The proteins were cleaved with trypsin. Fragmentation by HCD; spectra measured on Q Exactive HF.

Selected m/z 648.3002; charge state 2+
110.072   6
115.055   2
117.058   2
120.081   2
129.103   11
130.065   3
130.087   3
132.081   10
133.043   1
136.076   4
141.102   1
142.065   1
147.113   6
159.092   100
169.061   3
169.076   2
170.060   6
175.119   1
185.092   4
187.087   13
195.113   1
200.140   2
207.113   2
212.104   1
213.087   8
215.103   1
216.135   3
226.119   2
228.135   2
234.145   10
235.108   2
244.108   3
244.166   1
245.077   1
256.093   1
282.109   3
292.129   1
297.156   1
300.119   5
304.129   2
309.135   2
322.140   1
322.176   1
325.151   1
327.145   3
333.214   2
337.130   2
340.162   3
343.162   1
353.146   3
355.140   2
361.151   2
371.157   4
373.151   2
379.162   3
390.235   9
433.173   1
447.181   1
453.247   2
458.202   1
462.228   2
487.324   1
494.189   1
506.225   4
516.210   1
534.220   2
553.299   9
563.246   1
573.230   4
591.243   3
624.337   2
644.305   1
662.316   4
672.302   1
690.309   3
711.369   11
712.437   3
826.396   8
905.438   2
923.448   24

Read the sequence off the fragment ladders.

The precursor ion at m/z 648.3002 carries charge 2+, so its neutral mass is 1294.586 Da.

y ions in order from the C-terminus, measured from water plus a proton (19.018):
y1 147.113: +128.095 = K
y2 234.145: +87.032 = S
y3 333.214: +99.069 = V
y4 390.235: +57.021 = G
y5 553.299: +163.064 = Y
y6 624.337: +71.038 = A
y7 711.369: +87.032 = S
y8 826.396: +115.027 = D
y9 923.448: +97.052 = P
What remains between the final y ion and the whole peptide (MH+)? 372.15 = a gap consistent with W + W

Putting the steps together: [gap 372.15]PDSAYGVSK. This is not a full sequence.

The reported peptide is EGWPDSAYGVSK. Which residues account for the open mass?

EGW accounts for the 372.15 gap (calc. 372.143).
The whole peptide comes to 1294.583 Da, against 1294.586 measured.

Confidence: 0.99
Fragment matches: 147.113 [y1 +K]; 234.145 [y2 +S]; 333.214 [y3 +V]; 390.235 [y4 +G]; 553.299 [y5 +Y]; 624.337 [y6 +A]; 711.369 [y7 +S]; 826.396 [y8 +D]; 923.448 [y9 +P]; 462.228 [y9++]; 373.151 [b3 +EGW]; 129.103 [y1-H2O]; 130.087 [y1-NH3]; 216.135 [y2-H2O]; 905.438 [y9-H2O]; 169.061 [b2-H2O]; 355.140 [b3-H2O]; 185.092 [int. PD-CO]; 207.113 [int. AY-CO]; 213.087 [int. PD]; 235.108 [int. AY]; 244.108 [int. GW]; 282.109 [int. PDS-H2O]; 292.129 [int. AYG]; 300.119 [int. PDS]; 304.129 [int. SAY-H2O]; 322.140 [int. SAY]; 371.157 [int. PDSA]; 379.162 [int. SAYG]; 534.220 [int. PDSAY]; 591.243 [int. PDSAYG]; 136.076 [immonium Y]; 159.092 [immonium W]